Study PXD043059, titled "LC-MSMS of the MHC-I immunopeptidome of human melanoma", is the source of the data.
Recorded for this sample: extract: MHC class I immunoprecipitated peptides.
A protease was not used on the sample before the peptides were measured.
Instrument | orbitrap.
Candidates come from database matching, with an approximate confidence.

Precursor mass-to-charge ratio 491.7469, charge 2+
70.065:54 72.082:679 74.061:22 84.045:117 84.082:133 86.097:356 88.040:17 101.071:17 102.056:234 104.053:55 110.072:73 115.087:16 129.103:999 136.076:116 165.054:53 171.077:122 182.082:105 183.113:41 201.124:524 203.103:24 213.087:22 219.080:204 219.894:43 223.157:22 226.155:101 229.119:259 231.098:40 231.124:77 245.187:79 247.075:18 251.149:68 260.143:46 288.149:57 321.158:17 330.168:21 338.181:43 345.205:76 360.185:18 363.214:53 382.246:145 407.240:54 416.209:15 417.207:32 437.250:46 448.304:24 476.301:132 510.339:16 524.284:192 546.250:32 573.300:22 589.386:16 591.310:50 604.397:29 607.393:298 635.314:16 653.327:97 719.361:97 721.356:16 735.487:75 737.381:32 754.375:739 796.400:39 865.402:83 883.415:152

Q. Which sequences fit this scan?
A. VETESVRY
Reliability: confident, 99%
Runners-up: none in contention

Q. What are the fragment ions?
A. imm. V = 72.082, imm. T = 74.061, imm. E-H2O = 84.045, imm. E = 102.056, imm. Y = 136.076, y1+ = 182.082, a2+ = 201.124, int(ET-CO) = 203.103, int(ET-H2O) = 213.087, b2+ = 229.119, int(ET) = 231.098, y2-NH3+ = 321.158, b3+ = 330.168, y2+ = 338.181, y3+ = 437.250, y4+ = 524.284, y5-H2O+ = 635.314, y5+ = 653.327, y6+ = 754.375, y7-H2O+ = 865.402, y7+ = 883.415
Another precursor seems to contribute: DMKPKHLL/2 at m/z 491.28, with y2+ = 245.187, b2+ = 247.075, y3+ = 382.246, y4+ = 510.339, y5+ = 607.393, y6+ = 735.487, b6+ = 737.381